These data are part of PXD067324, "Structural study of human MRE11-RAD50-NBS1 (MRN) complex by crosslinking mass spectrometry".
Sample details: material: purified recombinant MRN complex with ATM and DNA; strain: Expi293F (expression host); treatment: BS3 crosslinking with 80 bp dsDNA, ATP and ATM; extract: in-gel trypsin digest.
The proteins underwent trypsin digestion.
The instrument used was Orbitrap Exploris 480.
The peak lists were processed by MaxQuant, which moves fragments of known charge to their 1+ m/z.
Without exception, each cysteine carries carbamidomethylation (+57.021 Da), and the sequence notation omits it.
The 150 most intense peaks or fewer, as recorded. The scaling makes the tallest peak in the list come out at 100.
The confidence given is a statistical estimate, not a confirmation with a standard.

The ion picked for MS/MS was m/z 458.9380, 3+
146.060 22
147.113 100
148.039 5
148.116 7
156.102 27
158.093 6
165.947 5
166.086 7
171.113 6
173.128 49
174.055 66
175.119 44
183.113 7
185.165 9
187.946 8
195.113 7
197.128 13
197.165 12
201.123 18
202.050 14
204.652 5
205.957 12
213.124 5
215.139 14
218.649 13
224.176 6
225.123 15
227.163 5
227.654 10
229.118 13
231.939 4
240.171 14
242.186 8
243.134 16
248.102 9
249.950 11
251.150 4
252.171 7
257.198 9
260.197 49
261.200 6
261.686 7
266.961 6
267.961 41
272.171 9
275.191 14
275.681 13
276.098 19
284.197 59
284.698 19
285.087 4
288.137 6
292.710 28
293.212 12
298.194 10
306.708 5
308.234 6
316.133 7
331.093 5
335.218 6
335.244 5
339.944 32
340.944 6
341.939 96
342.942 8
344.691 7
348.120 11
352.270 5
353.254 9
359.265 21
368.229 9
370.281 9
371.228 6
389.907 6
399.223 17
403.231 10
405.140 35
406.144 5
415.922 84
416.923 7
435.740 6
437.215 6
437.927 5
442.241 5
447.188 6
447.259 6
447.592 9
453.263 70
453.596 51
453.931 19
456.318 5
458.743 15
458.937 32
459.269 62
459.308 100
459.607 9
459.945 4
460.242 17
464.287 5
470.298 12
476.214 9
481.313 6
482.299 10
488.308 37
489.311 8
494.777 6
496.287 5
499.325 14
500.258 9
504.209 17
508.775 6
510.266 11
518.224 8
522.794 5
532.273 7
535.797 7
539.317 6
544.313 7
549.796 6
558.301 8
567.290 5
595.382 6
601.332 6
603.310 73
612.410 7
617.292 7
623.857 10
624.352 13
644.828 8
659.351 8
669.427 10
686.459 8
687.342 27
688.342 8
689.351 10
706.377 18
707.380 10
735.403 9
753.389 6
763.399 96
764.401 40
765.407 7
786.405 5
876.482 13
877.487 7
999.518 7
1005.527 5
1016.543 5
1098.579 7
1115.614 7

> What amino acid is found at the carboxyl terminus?
K (lysine).

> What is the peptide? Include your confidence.
KKIELGW(diox)EVIK
Probability correct: 0.90

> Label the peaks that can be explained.
147.113: y1 +K; 260.197: y2 +I; 359.265: y3 +V; 488.308: y4 +E; 706.377: y5 +W(diox); 763.399: y6 +G; 876.482: y7 +L; 1005.527: y8 +E; 623.857: y10²⁺ +KI; 257.198: b2 +KK; 370.281: b3 +I; 499.325: b4 +E; 612.410: b5 +L; 306.708: b5²⁺; 669.427: b6 +G; 335.218: b6²⁺; 1016.543: b8 +W(diox)E; 508.775: b8²⁺; 1115.614: b9 +V; 242.186: y2-H2O; 470.298: y4-H2O; 689.351: y5-NH3; 240.171: b2-NH3; 352.270: b3-H2O; 353.254: b3-NH3; 481.313: b4-H2O; 482.299: b4-NH3; 595.382: b5-NH3; 298.194: b5-NH3²⁺; 435.740: b7-NH3²⁺; 999.518: b8-NH3; 500.258: b8-NH3²⁺; 1098.579: b9-NH3; 549.796: b9-NH3²⁺; 453.263: precursor-NH3³⁺; 458.937: precursor³⁺; 371.228: internal KIE; 405.140: internal GW(diox)E; 447.188: internal W(diox)EV; 504.209: internal GW(diox)EV; 518.224: internal ELGW(diox); 148.116: y1+i; 261.200: y2+i; 406.144: internal GW(diox)E+i; 453.596: precursor-NH3³⁺+i; 453.931: precursor-NH3³⁺+2i; 489.311: y4+i; 707.380: y5+i; 764.401: y6+i; 765.407: y6+2i; 877.487: y7+i

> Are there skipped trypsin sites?
2 missed: after K1 and K2.

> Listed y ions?
y1, y2, y3, y4, y5, y6, y7, y8 and y10.

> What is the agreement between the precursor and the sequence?
Calculation gives m/z 458.9379, hence an error of +0.2 ppm.

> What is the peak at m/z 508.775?
The annotation at m/z 508.775 is b8²⁺, which stands for the first 8 residues (KKIELGWE), charge 2+.